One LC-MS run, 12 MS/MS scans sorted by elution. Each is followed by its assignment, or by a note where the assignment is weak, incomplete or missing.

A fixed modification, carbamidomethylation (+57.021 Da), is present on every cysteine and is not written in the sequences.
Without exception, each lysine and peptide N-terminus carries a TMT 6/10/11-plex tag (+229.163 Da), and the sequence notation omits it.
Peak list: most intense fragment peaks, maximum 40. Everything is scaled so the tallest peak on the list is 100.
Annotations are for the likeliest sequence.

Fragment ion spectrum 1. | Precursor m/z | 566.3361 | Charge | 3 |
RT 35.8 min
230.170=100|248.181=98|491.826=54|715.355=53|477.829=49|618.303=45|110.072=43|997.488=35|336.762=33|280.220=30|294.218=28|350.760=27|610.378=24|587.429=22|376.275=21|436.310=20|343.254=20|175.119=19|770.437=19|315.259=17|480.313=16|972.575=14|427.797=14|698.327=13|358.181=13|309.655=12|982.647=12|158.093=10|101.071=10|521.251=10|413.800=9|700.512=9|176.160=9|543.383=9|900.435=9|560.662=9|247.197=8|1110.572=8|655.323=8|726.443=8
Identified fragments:
  101.071 Q immonium
  158.093 y1-NH3
  175.119 y1
  230.170 whole tag
  294.218 b1²⁺
  309.655 y6²⁺
  350.760 b2²⁺
  358.181 y7²⁺
  427.797 b4²⁺
  491.826 b5²⁺
  521.251 y5
  560.662 p-NH3³⁺
  587.429 b1
  618.303 y6
  698.327 y7-NH3
  700.512 b2
  715.355 y7
  900.435 y9
  982.647 b5
  997.488 y10
  1110.572 y11
Candidates, best first:
1. KLPGQPPASMGR, 99%
Modifications: only the fixed ones | Formula: C69[13C]8H131N19[15N]2O19S | Calculated mass: 1695.9860 Da | Bond coverage: 8 of 11

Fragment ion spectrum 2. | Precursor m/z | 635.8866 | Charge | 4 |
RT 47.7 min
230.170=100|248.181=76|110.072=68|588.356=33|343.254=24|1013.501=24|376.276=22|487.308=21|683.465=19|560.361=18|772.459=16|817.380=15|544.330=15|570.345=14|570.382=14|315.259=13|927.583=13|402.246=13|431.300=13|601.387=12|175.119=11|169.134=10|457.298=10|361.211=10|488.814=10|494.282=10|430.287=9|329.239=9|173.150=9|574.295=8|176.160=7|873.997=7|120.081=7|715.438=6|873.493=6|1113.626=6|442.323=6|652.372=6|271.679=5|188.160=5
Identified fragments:
  110.072 H immonium
  230.170 whole tag
  329.239 b1
  376.276 y1
  431.300 y3²⁺
  457.298 b2
  488.814 y4²⁺
  570.382 b3
  683.465 b4
Candidates, best first:
1. VQLLHSQNTSLIN(deam)QKK as its M+1 isotope, 65%

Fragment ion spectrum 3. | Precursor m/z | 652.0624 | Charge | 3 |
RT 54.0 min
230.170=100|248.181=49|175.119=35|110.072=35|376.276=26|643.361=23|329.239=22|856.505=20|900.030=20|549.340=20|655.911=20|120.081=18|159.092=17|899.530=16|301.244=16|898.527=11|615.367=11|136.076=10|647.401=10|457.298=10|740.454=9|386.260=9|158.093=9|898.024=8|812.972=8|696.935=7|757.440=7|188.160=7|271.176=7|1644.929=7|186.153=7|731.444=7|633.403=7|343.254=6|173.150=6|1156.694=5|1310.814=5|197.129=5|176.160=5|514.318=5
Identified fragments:
  158.093 y1-NH3
  159.092 W immonium
  175.119 y1
  230.170 whole tag
  271.176 y2-NH3
  301.244 a1
  329.239 b1
  457.298 b2
  514.318 b3
  549.340 b6²⁺
  615.367 a4
  643.361 b4
  647.401 b8²⁺
  655.911 y9²⁺
  696.935 b9²⁺
  731.444 b10-H2O²⁺
  740.454 b10²⁺
  812.972 y12²⁺
  856.505 y7
  1310.814 y9
Candidates, best first:
1. VQGEPKPVVSWLR as its M+1 isotope, 99%
Modifications: only the fixed ones | Formula: C85[13C]8H151N21[15N]2O22 | Calculated mass: 1952.1613 Da | Bond coverage: 9 of 12

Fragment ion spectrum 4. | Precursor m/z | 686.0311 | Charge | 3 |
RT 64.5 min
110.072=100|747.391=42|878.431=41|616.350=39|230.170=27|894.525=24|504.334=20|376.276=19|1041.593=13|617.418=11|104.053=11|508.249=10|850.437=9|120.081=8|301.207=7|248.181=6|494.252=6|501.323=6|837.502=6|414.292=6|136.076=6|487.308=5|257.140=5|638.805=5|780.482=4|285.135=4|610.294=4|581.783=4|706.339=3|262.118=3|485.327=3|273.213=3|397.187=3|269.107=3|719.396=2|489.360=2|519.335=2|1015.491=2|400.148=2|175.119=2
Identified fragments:
  104.053 M immonium
  110.072 H immonium
  120.081 F immonium
  136.076 Y immonium
  230.170 whole tag
  257.140 HF-CO internal
  262.118 FGG internal
  269.107 MH internal
  273.213 a1
  285.135 HF internal
  301.207 b1
  376.276 y1
  400.148 MMH internal
  414.292 b2
  487.308 y2-NH3
  501.323 b3
  504.334 y2
  508.249 b7²⁺
  581.783 b8²⁺
  610.294 b9²⁺
  616.350 b4
  617.418 y3
  638.805 b10²⁺
  719.396 a5
  747.391 b5
  780.482 y4
  837.502 y5
  850.437 a6
  878.431 b6
  894.525 y6
  1015.491 b7
  1041.593 y7
Candidates, best first:
1. ALSN(deam)MMHFGGYIQK, 99%
Modifications: deamidation on N4 | Formula: C87[13C]8H148N20[15N]2O24S2 | Calculated mass: 2055.0687 Da | Bond coverage: 13 of 13

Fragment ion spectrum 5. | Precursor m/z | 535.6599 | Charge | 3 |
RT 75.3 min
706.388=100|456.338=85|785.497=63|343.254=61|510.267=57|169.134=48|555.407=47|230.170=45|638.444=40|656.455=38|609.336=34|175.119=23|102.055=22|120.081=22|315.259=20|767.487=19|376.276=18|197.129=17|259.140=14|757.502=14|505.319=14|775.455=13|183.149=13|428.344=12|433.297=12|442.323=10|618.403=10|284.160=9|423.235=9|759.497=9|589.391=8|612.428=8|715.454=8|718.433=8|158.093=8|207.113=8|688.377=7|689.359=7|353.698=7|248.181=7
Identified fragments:
  102.055 E immonium
  120.081 F immonium
  158.093 y1-NH3
  169.134 PV-CO internal
  175.119 y1
  197.129 PV internal
  230.170 whole tag
  259.140 y2-NH3
  284.160 PVS internal
  315.259 a1
  343.254 b1
  353.698 y6²⁺
  423.235 y3
  428.344 a2
  456.338 b2
  510.267 y4
  555.407 b3
  609.336 y5
  638.444 b4-H2O
  656.455 b4
  688.377 y6-H2O
  689.359 y6-NH3
  706.388 y6
  757.502 a5
  767.487 b5-H2O
  785.497 b5
Candidates, best first:
1. LIVTELPVSFTR as its M+1 isotope, 99%
Modifications: only the fixed ones | Formula: C72[13C]4H127N16[15N]O20 | Calculated mass: 1602.9548 Da | Bond coverage: 10 of 11

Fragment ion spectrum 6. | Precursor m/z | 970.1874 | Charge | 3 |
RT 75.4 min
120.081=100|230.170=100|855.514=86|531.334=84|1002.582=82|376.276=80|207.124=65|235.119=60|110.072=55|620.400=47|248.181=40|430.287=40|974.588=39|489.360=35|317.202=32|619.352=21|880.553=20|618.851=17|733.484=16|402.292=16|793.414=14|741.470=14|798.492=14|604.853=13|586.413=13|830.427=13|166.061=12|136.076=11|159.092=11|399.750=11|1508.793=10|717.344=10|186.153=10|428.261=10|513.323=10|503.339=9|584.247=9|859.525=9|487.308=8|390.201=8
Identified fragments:
  110.072 H immonium
  120.081 F immonium
  136.076 Y immonium
  207.124 PH-CO internal
  230.170 whole tag
  235.119 PH internal
  317.202 b1
  376.276 y1
  402.292 a2
  430.287 b2
  489.360 y2
  503.339 a3
  513.323 b3-H2O
  531.334 b3
  584.247 PHYGE internal
  618.851 b10²⁺
  619.352 b10²⁺ isotope
  620.400 y3
  733.484 y4
  741.470 b5
  793.414 b13²⁺
  798.492 b6
  855.514 b7
  880.553 y5
  974.588 a8
  1002.582 b8
  1508.793 y11
Candidates, best first:
1. SITPLGGFPHYGEVNNDFIMLK as its M+1 isotope, 95%
Modifications: only the fixed ones | Formula: C129[13C]8H209N29[15N]2O36S | Calculated mass: 2906.5406 Da | Bond coverage: 15 of 21

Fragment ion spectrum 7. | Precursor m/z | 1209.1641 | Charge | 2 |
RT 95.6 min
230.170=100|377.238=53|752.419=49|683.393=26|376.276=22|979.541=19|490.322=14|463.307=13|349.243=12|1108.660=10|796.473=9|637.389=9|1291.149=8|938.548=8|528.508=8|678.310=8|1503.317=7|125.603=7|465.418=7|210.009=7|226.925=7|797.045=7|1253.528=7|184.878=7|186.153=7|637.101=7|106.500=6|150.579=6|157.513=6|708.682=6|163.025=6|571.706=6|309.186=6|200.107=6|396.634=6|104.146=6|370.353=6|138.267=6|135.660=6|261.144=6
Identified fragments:
  230.170 whole tag
  349.243 a1
  376.276 y1
  377.238 b1
  463.307 y2
  490.322 b2
  637.389 b3
  683.393 y4
  752.419 b4
  796.473 y5
  938.548 y7
  979.541 b6
  1108.660 y9
Candidates, best first:
1. FLFDLNVDDGLAALGYSK as its M+1 isotope, 99%
Modifications: only the fixed ones | Formula: C107[13C]8H176N22[15N]2O32 | Calculated mass: 2415.3092 Da | Bond coverage: 11 of 17

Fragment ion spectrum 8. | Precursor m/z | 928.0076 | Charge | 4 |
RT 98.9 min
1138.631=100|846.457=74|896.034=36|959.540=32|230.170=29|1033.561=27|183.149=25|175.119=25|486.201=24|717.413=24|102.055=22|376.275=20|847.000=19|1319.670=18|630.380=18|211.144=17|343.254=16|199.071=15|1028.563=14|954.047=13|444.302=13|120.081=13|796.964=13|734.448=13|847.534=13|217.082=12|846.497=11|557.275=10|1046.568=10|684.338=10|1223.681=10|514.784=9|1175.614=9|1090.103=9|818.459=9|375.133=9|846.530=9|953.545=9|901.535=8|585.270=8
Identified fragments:
  102.055 E immonium
  175.119 y1
  183.149 LP-CO internal
  199.071 SE-H2O internal
  211.144 LP internal
  217.082 SE internal
  230.170 whole tag
  343.254 b1
  375.133 CDV internal
  444.302 b2
  486.201 PLCD internal
  585.270 PLCDV internal
  630.380 b3
  684.338 PLCDVV internal
  717.413 b4
  796.964 y14²⁺
  818.459 a5
  846.457 b5
  846.497 y15²⁺
  847.000 y15²⁺ isotope
  896.034 y16²⁺
  953.545 y17²⁺
  954.047 y17²⁺ isotope
  959.540 b6
  1028.563 b7-H2O
  1033.561 y18²⁺
  1046.568 b7
  1090.103 y19²⁺
  1138.631 y20²⁺
  1175.614 b8
  1223.681 y22²⁺
  1319.670 b10
Candidates, best first:
1. ITWSELSESGLPLCDVVINLAGENILNPLRR as its M+1 isotope, 98%
Modifications: only the fixed ones | Formula: C161[13C]4H272N43[15N]O50S | Calculated mass: 3706.9919 Da | Bond coverage: 18 of 30

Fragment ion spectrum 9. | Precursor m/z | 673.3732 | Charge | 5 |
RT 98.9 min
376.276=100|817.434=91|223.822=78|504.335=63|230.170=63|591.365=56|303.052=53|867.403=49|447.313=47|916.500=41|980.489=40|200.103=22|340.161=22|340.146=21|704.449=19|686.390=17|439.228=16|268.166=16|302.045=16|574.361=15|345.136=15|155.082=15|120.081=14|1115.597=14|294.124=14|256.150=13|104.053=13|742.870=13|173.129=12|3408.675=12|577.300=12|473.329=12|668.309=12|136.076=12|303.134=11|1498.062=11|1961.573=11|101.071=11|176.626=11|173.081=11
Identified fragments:
  101.071 Q immonium
  104.053 M immonium
  120.081 F immonium
  230.170 whole tag
  268.166 PGI internal
  340.161 PNQ internal
  376.276 y1
  439.228 PNQV internal
  447.313 y2
  504.335 y3
  591.365 y4
  668.309 b3
  704.449 y5
  867.403 b5
  980.489 b6
Candidates, best first:
1. FMCAQLPNQVLESISIIDTPGILSGAK as its M+2 isotope, 80%
2. FMCAQLPN(deam)QVLESISIIDTPGILSGAK as its M+1 isotope, 5%

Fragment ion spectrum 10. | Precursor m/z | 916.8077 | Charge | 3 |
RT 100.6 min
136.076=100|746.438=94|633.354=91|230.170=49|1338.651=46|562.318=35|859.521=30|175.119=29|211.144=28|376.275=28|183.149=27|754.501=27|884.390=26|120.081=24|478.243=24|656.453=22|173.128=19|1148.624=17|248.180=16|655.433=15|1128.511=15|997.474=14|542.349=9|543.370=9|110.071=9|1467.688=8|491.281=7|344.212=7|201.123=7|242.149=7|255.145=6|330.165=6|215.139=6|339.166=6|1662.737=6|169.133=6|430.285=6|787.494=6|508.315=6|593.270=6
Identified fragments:
  120.081 F immonium
  136.076 Y immonium
  173.128 SI-CO internal
  175.119 y1
  183.149 PI-CO internal
  201.123 SI internal
  211.144 PI internal
  230.170 whole tag
  330.165 SIE internal
  344.212 b1
  478.243 y4
  491.281 b2
  562.318 b3
  593.270 y5
  633.354 b4
  746.438 b5
  859.521 b6
  884.390 y7
  997.474 y8
  1128.511 y9
  1148.624 b9-H2O
  1338.651 y11
  1467.688 y12
Candidates, best first:
1. NFAALLGYSIEPIMLYQDMTAR as its M+2 isotope, 99%
Modifications: only the fixed ones | Formula: C122[13C]4H197N28[15N]O35S2 | Calculated mass: 2745.4073 Da | Bond coverage: 14 of 21

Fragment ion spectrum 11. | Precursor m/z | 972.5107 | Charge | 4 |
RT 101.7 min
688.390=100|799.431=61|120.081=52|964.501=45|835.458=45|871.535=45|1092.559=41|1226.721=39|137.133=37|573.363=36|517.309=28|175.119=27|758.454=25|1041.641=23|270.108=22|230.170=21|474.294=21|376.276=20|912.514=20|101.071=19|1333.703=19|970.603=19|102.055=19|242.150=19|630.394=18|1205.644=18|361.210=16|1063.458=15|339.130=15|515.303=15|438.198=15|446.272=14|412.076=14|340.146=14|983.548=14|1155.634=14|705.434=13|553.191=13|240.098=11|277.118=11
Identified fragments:
  101.071 Q immonium
  102.055 E immonium
  120.081 F immonium
  175.119 y1
  230.170 whole tag
  242.150 QL internal
  270.108 PGD internal
  277.118 FE internal
  361.210 b1
  446.272 y4
  474.294 b2
  517.309 y5
  573.363 b3
  630.394 y6
  688.390 b4
  758.454 y7
  835.458 b5
  871.535 y8
  964.501 b6
  970.603 y9
  1041.641 y10
  1092.559 b7
  1205.644 b8
  1226.721 y12
  1333.703 b9
Candidates, best first:
1. MLVDFEQLQPGDSVIQN(deam)ASNSGVGQAVIQIASALR as its M+1 isotope, 35%
2. MLVDFEQLQPGDSVIQNASN(deam)SGVGQAVIQIASALR as its M+1 isotope, 35%
3. MLVDFEQLQPGDSVIQ(deam)NASNSGVGQAVIQIASALR as its M+1 isotope, 10%
4. MLVDFEQLQPGDSVIQNASNSGVGQAVIQIASALR as its M+2 isotope, 10%

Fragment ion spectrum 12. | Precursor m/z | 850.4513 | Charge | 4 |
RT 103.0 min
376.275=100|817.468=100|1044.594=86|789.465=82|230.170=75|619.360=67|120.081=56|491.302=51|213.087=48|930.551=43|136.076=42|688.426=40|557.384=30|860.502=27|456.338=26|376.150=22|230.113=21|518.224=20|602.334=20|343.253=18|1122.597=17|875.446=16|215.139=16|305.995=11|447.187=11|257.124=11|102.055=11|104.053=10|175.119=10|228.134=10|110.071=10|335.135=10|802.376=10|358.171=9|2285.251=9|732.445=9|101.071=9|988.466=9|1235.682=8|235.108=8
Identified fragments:
  101.071 Q immonium
  102.055 E immonium
  104.053 M immonium
  120.081 F immonium
  136.076 Y immonium
  213.087 PD internal
  215.139 LT internal
  228.134 IN internal
  230.113 TQ internal
  230.170 whole tag
  235.108 YA internal
  257.124 QQ internal
  343.253 b1
  358.171 TQQ internal
  376.150 PDY internal
  376.275 y1
  447.187 PDYA internal
  456.338 b2
  491.302 y2
  518.224 PDYAA internal
  557.384 b3
  602.334 y3-NH3
  619.360 y3
  688.426 b4
  732.445 y4
  789.465 y5
  817.468 b5
  860.502 y6
  930.551 b6
  1044.594 b7
  1122.597 y8
  1235.682 y9
Candidates, best first:
1. LLTMEINPDYAAITQQMLDFAGLQDK as its M+1 isotope, 95%
Modifications: only the fixed ones | Formula: C146[13C]8H247N33[15N]2O46S2 | Calculated mass: 3396.7715 Da | Bond coverage: 15 of 25

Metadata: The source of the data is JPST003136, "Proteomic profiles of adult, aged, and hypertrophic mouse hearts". Species sampled: Mus musculus. Sample conditions: strain: C57BL/6J; material: heart left ventricle. The protein sample was treated with trypsin for digestion. Fragmentation: HCD; instrument: Q Exactive.